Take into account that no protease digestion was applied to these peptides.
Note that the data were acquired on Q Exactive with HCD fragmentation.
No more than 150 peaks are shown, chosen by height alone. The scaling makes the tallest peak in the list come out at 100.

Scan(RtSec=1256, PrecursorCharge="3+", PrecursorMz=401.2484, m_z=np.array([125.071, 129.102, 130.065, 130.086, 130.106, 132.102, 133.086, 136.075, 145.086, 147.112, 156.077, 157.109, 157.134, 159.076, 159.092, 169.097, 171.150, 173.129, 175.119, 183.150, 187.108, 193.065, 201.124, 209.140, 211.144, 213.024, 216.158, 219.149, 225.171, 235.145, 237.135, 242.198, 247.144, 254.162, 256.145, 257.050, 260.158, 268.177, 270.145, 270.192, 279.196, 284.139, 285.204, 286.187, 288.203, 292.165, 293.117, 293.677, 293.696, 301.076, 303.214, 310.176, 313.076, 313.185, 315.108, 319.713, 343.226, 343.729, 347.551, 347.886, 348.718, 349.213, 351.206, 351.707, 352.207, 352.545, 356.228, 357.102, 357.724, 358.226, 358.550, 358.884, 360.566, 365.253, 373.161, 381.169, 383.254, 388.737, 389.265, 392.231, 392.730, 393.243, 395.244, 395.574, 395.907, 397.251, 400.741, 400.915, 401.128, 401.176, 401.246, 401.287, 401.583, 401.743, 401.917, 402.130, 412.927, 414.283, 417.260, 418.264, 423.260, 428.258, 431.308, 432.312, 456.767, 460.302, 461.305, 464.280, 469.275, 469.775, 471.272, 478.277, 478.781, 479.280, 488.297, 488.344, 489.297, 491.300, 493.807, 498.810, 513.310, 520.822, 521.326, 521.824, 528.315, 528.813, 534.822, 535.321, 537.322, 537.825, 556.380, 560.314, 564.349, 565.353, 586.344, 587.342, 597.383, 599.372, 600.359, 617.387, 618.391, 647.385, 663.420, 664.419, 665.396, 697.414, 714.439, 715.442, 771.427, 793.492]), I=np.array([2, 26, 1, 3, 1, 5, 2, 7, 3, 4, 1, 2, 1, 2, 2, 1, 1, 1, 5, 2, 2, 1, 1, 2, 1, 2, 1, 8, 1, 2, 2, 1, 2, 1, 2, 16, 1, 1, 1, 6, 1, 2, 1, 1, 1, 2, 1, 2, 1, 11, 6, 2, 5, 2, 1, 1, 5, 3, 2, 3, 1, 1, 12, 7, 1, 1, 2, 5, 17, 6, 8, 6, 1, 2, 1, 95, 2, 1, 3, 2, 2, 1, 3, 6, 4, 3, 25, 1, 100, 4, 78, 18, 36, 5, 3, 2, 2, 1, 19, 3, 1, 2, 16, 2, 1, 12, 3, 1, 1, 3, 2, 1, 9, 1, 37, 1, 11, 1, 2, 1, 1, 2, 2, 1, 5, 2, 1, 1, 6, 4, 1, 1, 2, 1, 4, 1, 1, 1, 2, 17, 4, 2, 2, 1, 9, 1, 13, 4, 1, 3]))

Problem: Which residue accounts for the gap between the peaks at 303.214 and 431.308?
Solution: The two peaks differ by 128.094; this matches lysine (K), residue mass 128.095.

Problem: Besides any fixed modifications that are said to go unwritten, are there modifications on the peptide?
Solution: Nope.

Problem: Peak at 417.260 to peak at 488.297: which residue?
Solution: A gap of 71.037 fits alanine (A), residue mass 71.037.

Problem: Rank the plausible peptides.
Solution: RLFAPWKRK (secure, 99%)

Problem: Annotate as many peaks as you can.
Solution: y1-H2O = 129.10, y1-NH3 = 130.09, y1-H2O M+1 = 130.11, y1 = 147.11, imm W = 159.09, y3++ = 216.16, a2 = 242.20, b2 = 270.19, y2-H2O = 285.20, y2-NH3 = 286.19, y2 = 303.21, y5-NH3++ = 349.21, y5++ = 357.72, y5++ M+1 = 358.23, a3 = 389.27, y6++ = 393.24, precursor-H2O+++ = 395.24, precursor-NH3+++ = 395.57, precursor-NH3+++ M+1 = 395.91, precursor+++ = 401.25, precursor+++ M+1 = 401.58, precursor+++ M+2 = 401.92, y3-NH3 = 414.28, b3 = 417.26, b3 M+1 = 418.26, y3 = 431.31, y3 M+1 = 432.31, a4 = 460.30, a4 M+1 = 461.31, b4-NH3 = 471.27, b4 = 488.30, b4 M+1 = 489.30, b8++ = 528.32, b8++ M+1 = 528.81, y4-NH3 = 600.36, y4 = 617.39, y4 M+1 = 618.39, y5-NH3 = 697.41, y5 = 714.44, y5 M+1 = 715.44, b6 = 771.43